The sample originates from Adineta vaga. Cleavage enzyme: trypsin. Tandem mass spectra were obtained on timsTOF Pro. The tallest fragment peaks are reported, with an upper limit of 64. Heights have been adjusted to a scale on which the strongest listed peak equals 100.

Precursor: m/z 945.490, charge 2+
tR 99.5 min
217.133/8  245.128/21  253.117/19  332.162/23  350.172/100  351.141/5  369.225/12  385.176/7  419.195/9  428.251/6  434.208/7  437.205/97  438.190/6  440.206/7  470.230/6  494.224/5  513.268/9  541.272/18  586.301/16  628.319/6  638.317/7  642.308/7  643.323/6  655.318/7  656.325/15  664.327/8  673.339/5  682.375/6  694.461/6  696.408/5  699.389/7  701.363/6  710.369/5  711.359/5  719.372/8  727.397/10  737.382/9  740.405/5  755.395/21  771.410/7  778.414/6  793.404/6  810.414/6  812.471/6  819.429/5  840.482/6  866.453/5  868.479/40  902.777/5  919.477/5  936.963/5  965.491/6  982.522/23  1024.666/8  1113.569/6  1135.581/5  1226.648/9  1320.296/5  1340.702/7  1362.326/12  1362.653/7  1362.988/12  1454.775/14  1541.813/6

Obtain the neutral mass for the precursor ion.
1888.965 Da = 2 × (m/z − 1.00728).

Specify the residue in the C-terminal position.
S, that is, serine.

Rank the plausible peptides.
VGPSEATLLNMLNISPFS
Assignment confidence: 0.99

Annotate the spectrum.
217.133 [PF-CO internal] | 245.128 [PF internal] | 253.117 [y2+] | 332.162 [y3-H2O+] | 350.172 [y3+] | 385.176 [PSEA internal] | 419.195 [y4-H2O+] | 428.251 [LNIS internal] | 437.205 [y4+] | 470.230 [b5+] | 513.268 [a6+] | 541.272 [b6+] | 642.308 [b7+] | 664.327 [y6+] | 727.397 [a8+] | 737.382 [b8-H2O+] | 755.395 [b8+] | 840.482 [a9+] | 868.479 [b9+] | 936.963 [prec-NH3++] | 965.491 [b10-NH3+] | 982.522 [b10+] | 1113.569 [b11+] | 1135.581 [y10+] | 1226.648 [b12+] | 1340.702 [b13+]

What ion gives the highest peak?
m/z 350.172 corresponds to y3+, i.e. the last 3 residues (PFS), charge 1+.

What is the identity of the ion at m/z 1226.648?
m/z 1226.648 is labelled b12+, which refers to the first 12 residues (VGPSEATLLNML), charge 1+.

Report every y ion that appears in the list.
y2, y3, y4, y6 and y10.